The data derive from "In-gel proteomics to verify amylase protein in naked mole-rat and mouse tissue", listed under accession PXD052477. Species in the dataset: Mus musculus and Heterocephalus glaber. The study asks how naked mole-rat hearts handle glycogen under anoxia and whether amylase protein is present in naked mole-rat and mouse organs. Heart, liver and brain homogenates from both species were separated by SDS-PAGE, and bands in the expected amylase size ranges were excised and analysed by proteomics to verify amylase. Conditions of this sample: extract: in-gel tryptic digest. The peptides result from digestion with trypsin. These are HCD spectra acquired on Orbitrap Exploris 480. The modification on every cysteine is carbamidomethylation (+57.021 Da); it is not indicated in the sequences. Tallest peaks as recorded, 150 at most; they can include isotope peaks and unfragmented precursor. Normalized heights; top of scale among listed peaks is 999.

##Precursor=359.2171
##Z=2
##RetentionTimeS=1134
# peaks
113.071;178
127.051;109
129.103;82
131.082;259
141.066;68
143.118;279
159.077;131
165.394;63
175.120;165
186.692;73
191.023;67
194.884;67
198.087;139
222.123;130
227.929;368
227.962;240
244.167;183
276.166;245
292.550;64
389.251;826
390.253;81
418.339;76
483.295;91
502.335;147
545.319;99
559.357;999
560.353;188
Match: GTGIITR
Match confidence: high, 99%
Formula: C30H56N10O10
Calculated mass: 716.4181 Da
Error: +2.2 ppm
Matched intensity: 56%
Cleavages seen: 5 of 6
Precursor neutral mass: 716.420 Da
Stretches of unproven order: G1-T2
Labelled peaks: a2 131.082 | b2-H2O 141.066 | b2 159.077 | y1 175.120 | b3-H2O 198.087 | y2 276.166 | y3 389.251 | y3 13C 390.253 | y4 502.335 | y5 559.357